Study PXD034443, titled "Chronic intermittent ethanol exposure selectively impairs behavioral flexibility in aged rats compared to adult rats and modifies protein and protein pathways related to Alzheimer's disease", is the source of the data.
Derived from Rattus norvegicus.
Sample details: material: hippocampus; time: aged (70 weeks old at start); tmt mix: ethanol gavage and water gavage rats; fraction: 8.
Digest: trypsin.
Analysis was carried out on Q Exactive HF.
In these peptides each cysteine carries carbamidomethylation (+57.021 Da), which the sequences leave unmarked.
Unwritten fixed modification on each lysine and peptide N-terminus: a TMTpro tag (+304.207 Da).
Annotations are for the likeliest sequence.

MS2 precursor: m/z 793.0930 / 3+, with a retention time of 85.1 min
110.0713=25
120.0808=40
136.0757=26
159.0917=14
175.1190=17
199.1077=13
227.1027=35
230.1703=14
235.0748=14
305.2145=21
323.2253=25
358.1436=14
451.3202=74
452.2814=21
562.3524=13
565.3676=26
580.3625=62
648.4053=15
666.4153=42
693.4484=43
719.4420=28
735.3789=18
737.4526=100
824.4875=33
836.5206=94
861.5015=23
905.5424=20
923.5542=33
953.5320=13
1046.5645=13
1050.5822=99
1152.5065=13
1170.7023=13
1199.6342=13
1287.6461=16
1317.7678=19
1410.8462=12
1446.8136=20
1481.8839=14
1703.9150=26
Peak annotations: {"120.08": "imm(F)", "199.11": "internal-PE-28", "227.10": "internal-PE", "235.07": "internal-SM[+15.9949]", "305.21": "whole tag", "358.14": "internal-PEM", "451.32": "y1", "452.28": "b1", "562.35": "y2-18", "565.37": "b2", "580.36": "y2", "648.41": "b3-18", "666.42": "b3", "693.45": "y3", "719.44": "b4-18", "737.45": "b4", "824.49": "y4", "836.52": "b5", "905.54": "b6-18", "923.55": "b6", "953.53": "y5", "1050.58": "y6", "1199.63": "b8"}
Top hit: FLTAVSM[+15.9949]EQPEMLEK, probability 99%
Matched intensity: 74% | Cleavages seen: 13 of 14 | Taxon: Rattus norvegicus